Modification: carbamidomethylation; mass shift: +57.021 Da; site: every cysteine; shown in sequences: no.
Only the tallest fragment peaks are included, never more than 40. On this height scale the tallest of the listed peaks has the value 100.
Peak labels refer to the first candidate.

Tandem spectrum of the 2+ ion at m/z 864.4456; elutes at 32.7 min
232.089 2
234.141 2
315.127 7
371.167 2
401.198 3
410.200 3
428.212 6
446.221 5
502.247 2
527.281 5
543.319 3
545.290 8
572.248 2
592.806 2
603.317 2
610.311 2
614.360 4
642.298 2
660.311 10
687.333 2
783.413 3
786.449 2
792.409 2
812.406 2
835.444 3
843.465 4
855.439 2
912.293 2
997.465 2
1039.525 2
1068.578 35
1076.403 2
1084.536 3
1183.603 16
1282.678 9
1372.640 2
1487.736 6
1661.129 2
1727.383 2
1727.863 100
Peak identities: b3 (232.09), b4-H2O (315.13), b5-H2O (428.21), b5 (446.22), b6-H2O (527.28), y4 (543.32), b6 (545.29), y5 (614.36), b7-H2O (642.30), b7 (660.31), y15-H2O++ (783.41), y7 (786.45), y15++ (792.41), y16-NH3++ (812.41), y8 (843.47), precursor-H2O++ (855.44), y10 (1068.58), y11 (1183.60), y12 (1282.68)
Hits: {"SGSTLVDPQGTAAWLPK": 0.99}
Molecular formula: C77H122N20O25; Monoisotopic mass: 1726.8890 Da; Source protein: Glycosyl hydrolase (PDIGIT_LOCUS12179, A0A9W4UN60); Protein positions: 302-318; Organism: Periconia digitata; Precursor neutral mass: 1726.877 Da; Residues the ladder does not order: S1-G2, T4-L5, P8-Q9, T11-A12, W14-K17

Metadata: Taxon: Periconia digitata. Experimental condition: strain: Y3 (CNCM I-4278); material: mycelium. The digesting enzyme was trypsin. Tandem mass spectra were obtained on timsTOF Pro.